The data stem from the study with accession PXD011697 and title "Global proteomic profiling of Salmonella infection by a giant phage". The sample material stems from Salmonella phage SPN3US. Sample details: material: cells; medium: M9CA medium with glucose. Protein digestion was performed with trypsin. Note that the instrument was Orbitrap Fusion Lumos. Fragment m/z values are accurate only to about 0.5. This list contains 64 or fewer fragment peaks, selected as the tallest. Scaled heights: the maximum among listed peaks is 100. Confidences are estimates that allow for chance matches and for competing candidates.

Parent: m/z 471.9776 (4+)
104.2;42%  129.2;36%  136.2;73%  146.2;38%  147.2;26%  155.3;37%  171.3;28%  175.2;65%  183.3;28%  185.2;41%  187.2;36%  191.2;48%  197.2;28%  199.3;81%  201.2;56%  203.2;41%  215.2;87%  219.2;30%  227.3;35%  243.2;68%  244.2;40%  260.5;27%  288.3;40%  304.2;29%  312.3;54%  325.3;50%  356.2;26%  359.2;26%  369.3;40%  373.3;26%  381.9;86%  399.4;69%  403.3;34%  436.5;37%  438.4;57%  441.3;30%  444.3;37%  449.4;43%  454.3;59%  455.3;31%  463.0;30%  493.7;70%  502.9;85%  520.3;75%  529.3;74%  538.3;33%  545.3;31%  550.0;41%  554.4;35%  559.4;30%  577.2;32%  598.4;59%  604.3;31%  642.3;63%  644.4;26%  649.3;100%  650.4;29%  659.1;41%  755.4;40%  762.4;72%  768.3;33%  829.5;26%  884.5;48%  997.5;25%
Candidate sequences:
- VMGDYSDIEIIEAHHR (99%)
Calculated monoisotopic mass: 1883.8836 Da | Backbone bonds with an ion: 10 of 15 | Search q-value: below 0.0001 | Observed mass: 1883.881 Da | Residues whose order the peaks leave open: V1-G3, Y5-D7, E9-I10
Fragment assignments:
M immonium: 104.2
Y immonium: 136.2
y1: 175.2
a2: 203.2
b3: 288.3
y2: 312.3
y9+++: 373.3
b4: 403.3
b8++: 441.3
y3: 449.4
y8++: 502.9
y4: 520.3
y9++: 559.4
y5: 649.3
y5 isotope: 650.4
y6: 762.4
b7: 768.3